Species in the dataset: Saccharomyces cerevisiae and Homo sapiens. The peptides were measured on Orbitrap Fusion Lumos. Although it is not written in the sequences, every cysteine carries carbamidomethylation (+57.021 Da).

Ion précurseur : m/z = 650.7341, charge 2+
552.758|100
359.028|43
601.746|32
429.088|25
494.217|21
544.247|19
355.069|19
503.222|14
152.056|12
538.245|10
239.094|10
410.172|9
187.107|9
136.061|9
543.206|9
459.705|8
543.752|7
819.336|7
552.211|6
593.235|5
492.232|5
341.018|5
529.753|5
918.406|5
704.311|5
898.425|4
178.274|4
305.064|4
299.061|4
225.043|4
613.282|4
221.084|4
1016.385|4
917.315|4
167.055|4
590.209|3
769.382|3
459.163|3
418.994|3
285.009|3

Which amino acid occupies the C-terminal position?
Valine, i.e. V.

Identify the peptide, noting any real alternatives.
S[+79.9663]HERPDDVS[+79.9663]V (firm)

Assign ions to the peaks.
y2-H3PO4 = 187.107, b2 = 305.064, b7-H3PO4++ = 410.172, b7++ = 459.163, b8-H3PO4++ = 459.705, b4-H3PO4 = 492.232, b9-H3PO4++ = 543.206, b4 = 590.209, p-H3PO4++ = 601.746, y6-H3PO4 = 613.282, b6-H3PO4 = 704.311, y7-H3PO4 = 769.382, b7-H3PO4 = 819.336, y8-H3PO4 = 898.425, b7 = 917.315, b8-H3PO4 = 918.406, b8 = 1016.385

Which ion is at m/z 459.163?
m/z 459.163 is labelled b7++, which refers to the first 7 residues (SHERPDD), charge 2+.